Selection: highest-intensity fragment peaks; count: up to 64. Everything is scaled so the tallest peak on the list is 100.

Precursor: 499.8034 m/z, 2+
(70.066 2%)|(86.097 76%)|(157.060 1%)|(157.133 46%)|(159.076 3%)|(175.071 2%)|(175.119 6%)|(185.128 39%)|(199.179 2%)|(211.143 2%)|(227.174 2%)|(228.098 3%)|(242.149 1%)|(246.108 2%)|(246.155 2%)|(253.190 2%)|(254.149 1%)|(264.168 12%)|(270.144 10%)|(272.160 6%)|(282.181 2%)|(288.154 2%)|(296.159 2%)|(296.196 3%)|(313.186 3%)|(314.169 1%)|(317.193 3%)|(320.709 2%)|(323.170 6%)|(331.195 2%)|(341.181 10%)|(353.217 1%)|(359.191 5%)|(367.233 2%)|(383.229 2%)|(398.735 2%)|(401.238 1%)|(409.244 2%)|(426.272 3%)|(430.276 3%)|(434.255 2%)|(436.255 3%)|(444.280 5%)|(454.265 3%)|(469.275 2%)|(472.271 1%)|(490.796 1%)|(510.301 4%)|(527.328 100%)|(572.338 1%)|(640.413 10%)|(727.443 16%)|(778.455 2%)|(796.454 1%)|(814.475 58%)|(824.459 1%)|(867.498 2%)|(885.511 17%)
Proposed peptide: LASSLPLAAR
How sure: secure, 99%
Could also be: none close
PTMs: none; Monoisotopic mass: 997.5920 Da; Share of listed intensity explained: 91%; Bond coverage: 9 of 9; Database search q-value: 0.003; Measured neutral mass: 997.592 Da; Order taken from the database: none
Fragment ions: 527.328 (y5), 86.097 (Imm-L/I), 814.475 (y8), 157.133 (a2), 185.128 (b2), 885.511 (y9), 727.443 (y7), 264.168 (y5^2), 640.413 (y6), 341.181 (b4-18), 270.144 (internal SSL-18), 175.119 (y1), 272.160 (b3), 359.191 (b4), 444.280 (a5), 510.301 (y5-17), 454.265 (b5-18), 317.193 (y3), 228.098 (internal ASS-18), 430.276 (y4), 159.076 (internal AS), 288.154 (internal SSL), 320.709 (y6^2), 434.255 (y9-18^2), 331.195 (a4), 246.155 (y2), 282.181 (internal PLA), 70.066 (Imm-P), 211.143 (internal LP), 175.071 (internal SS), 867.498 (y9-18), 246.108 (internal ASS), 398.735 (y8-18^2), 254.149 (b3-18), 353.217 (internal PLAA), 157.060 (internal SS-18), 490.796 (p-18^2), 472.271 (b5)

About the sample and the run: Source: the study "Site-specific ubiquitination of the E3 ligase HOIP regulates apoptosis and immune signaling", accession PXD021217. Source organism: Homo sapiens. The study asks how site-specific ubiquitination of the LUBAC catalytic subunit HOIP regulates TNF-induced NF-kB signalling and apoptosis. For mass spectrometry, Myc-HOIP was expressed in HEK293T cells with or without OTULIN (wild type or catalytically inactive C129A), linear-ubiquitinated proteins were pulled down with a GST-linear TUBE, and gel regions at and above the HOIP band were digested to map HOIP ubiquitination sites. Conditions of this sample: strain: HEK293T; material: cells; extract: GST-linear TUBE pulldown, in-gel tryptic digest. Protease for the digest: trypsin. Precursors were fragmented using HCD; instrument: Q Exactive.